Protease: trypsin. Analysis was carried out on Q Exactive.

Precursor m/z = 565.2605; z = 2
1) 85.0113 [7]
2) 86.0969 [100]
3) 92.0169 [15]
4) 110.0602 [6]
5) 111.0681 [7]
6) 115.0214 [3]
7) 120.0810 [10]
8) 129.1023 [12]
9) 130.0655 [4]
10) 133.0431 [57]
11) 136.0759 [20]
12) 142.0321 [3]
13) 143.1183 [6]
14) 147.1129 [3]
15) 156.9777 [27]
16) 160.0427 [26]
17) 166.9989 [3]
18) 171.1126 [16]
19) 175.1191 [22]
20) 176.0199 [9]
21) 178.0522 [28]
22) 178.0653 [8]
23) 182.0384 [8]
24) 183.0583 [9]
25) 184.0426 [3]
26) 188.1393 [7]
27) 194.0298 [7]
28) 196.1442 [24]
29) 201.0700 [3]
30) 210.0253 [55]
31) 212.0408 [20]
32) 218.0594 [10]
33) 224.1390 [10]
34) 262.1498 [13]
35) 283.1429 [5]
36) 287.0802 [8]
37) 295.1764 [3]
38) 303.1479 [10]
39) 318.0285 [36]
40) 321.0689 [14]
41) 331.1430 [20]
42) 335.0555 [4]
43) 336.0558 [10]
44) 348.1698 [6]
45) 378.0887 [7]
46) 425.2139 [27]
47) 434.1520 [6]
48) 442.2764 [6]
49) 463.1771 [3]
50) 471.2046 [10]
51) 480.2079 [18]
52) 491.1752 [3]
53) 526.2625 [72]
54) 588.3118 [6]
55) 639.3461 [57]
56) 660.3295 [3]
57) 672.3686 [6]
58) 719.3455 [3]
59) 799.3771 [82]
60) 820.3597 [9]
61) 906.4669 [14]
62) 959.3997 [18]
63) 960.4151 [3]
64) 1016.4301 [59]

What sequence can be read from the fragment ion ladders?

The neutral mass of the precursor (m/z 565.2605, 2+) is 1128.506 Da.

y series, reading in from the C-terminus, initial value water plus a proton (19.018):
y1 175.1191: +156.1013 = R
y2 262.1498: +87.0307 = S
y3 425.2139: +163.0641 = Y
y4 526.2625: +101.0486 = T
y5 639.3461: +113.0836 = L/I
y6 799.3771: +160.0310 = C(+57.02)
y7 959.3997: +160.0226 = C(+57.02)
y8 1016.4301: +57.0304 = G
From the end of the y ladder to the whole peptide (MH+): 113.08 = L/I

Here is the b series, read from the N-terminus and starting from a proton (1.007):
b2 171.1126: +170.1053 = a gap that fits A + V, or G + L/I (order open)
b3 331.1430: +160.0304 = C(+57.02)
b4 491.1752: +160.0322 = C(+57.02)

Assigned peptide LGC(+57.02)C(+57.02)LTYSR, theoretical mass 1128.506 Da. The masses do not tell L from I, so that choice is not read from the ladders.

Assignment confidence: near certain
Identified fragments: 86.0969 [L/I immonium], 799.3771 [y6], 526.2625 [y4], 1016.4301 [y8], 133.0431 [C(cam) immonium], 639.3461 [y5], 425.2139 [y3], 175.1191 [y1], 136.0759 [Y immonium], 331.1430 [b3], 959.3997 [y7], 480.2079 [y7^2], 171.1126 [b2], 321.0689 [int(C(+57.02)C(+57.02))], 262.1498 [y2], 471.2046 [y7-H2O^2], 303.1479 [a3], 218.0594 [int(GC(+57.02))], 378.0887 [int(GC(+57.02)C(+57.02))], 143.1183 [a2], 434.1520 [int(C(+57.02)C(+57.02)L)], 491.1752 [b4], 463.1771 [a4]